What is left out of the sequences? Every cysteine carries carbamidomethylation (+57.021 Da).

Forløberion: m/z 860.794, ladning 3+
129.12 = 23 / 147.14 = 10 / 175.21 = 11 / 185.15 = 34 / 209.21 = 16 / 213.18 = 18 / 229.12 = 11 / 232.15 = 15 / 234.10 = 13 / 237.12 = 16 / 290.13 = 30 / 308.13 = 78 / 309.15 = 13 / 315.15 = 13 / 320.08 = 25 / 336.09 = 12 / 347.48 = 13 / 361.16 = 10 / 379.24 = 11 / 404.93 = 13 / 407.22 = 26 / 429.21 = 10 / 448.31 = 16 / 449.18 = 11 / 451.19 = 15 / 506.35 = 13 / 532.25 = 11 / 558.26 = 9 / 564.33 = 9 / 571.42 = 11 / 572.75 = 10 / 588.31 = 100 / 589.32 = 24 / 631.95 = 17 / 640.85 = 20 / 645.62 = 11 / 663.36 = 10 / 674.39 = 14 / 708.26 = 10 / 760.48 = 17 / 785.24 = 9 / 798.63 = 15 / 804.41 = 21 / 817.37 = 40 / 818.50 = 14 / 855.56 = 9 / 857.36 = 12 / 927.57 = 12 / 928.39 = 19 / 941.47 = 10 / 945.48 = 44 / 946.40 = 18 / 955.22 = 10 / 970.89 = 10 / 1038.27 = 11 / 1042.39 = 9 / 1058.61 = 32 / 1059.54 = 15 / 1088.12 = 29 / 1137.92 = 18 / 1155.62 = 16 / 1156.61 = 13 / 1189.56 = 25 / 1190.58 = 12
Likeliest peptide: GIHVVEYDEAALKDVSGHVITLSK (high)
Mods: none; Formula: C115H186N30O37; Theoretical neutral mass: 2579.3595 Da; Intensity explained: 26%; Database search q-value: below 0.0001; Precursor neutral mass: 2579.360 Da; Order not fixed by the main ion series: G1-I2, E6-E9, A10-K13, D14-V15, S16-I20, T21-L22
Peak assignments:
y1 +K: 147.14
y2 +S: 234.10
y4 +TL: 448.31
y9: 941.47
y11 +DV: 1155.62
y19²⁺: 1038.27
y22³⁺ +HVV: 804.41
b3 +GIH: 308.13
b4 +V: 407.22
b5 +V: 506.35
b9: 1042.39
y1-H2O: 129.12
b3-H2O: 290.13
a4: 379.24
y11 13C: 1156.61

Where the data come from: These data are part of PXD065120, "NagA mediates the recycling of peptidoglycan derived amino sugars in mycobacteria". The sample is from Mycolicibacterium smegmatis. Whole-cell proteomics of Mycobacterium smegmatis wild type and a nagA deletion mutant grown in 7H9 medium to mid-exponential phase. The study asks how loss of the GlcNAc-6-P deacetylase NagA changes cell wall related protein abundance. Sample details: material: whole cells; medium: Middlebrook 7H9; time: mid-exponential phase (OD600 0.8); genotype: nagA deletion mutant. Protease for the digest: trypsin. Spectra were acquired on Orbitrap Fusion. Fragment masses are of low resolution, good to about 0.5 m/z.